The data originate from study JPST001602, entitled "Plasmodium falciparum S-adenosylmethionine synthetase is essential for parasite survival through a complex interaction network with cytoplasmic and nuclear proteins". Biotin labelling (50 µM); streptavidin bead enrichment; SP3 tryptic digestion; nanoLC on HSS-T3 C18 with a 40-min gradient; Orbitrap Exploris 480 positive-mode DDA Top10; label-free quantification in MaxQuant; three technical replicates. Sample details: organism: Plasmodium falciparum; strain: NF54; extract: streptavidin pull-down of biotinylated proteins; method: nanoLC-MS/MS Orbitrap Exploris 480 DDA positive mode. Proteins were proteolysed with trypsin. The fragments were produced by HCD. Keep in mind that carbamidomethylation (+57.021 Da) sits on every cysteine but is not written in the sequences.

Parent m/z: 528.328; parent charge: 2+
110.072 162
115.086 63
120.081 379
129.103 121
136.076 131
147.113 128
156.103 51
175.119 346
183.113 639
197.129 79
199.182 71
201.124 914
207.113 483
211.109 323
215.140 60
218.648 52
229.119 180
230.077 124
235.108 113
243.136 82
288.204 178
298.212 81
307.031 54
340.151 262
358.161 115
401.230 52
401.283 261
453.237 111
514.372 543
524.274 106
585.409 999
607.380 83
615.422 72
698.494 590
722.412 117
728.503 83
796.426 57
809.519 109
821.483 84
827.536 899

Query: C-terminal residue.
R, that is, arginine.

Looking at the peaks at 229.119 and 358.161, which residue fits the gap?
The peaks are 129.042 apart, matching glutamate (E) with residue mass 129.043.

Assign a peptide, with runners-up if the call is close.
EVELALLLR (good, 95%)

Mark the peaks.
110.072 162 n/a
115.086 63 n/a
120.081 379 n/a
129.103 121 n/a
136.076 131 n/a
147.113 128 n/a
156.103 51 n/a
175.119 346 y1+
183.113 639 n/a
197.129 79 n/a
199.182 71 n/a
201.124 914 a2+
207.113 483 n/a
211.109 323 b2-H2O+
215.140 60 int. EL-CO
218.648 52 n/a
229.119 180 b2+
230.077 124 n/a
235.108 113 n/a
243.136 82 int. EL
288.204 178 y2+
298.212 81 int. LAL
307.031 54 n/a
340.151 262 b3-H2O+
358.161 115 b3+
401.230 52 n/a
401.283 261 y3+
453.237 111 b4-H2O+
514.372 543 y4+
524.274 106 b5-H2O+
585.409 999 y5+
607.380 83 n/a
615.422 72 n/a
698.494 590 y6+
722.412 117 n/a
728.503 83 n/a
796.426 57 n/a
809.519 109 y7-H2O+
821.483 84 n/a
827.536 899 y7+

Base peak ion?
m/z 585.409 corresponds to y5+, i.e. the last 5 residues (ALLLR), charge 1+.